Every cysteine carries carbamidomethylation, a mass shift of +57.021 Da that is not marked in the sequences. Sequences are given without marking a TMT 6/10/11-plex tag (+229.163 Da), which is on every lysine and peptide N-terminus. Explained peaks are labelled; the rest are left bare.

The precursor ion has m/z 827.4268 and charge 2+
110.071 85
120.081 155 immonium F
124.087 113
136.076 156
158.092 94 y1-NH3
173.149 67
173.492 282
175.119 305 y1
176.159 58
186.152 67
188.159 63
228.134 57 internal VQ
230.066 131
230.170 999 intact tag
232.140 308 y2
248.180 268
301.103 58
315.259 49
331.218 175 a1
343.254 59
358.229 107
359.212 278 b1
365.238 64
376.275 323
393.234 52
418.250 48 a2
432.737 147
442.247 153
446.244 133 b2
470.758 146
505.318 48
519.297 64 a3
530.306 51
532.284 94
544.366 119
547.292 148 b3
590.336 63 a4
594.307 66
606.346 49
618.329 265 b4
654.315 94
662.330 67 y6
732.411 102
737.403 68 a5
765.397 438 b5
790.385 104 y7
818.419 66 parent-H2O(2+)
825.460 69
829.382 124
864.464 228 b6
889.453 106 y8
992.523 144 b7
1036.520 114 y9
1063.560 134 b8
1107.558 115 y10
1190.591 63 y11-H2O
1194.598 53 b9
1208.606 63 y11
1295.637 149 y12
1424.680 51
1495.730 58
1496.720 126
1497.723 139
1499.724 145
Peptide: ESTAFVQAMVEGR
Posterior probability: 99%
PTMs: only the fixed ones
Formula: C68[13C]4H117N18[15N]O23S
Explained intensity: 57%
Cleavages seen: 11 of 12
Neutral mass: 1652.839 Da

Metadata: The biological source of the sample is Sus scrofa domesticus. Sample conditions: strain: Large White; material: myocardial tissue. Enzyme: trypsin. Tandem mass spectra were obtained on Orbitrap Fusion by means of HCD fragmentation.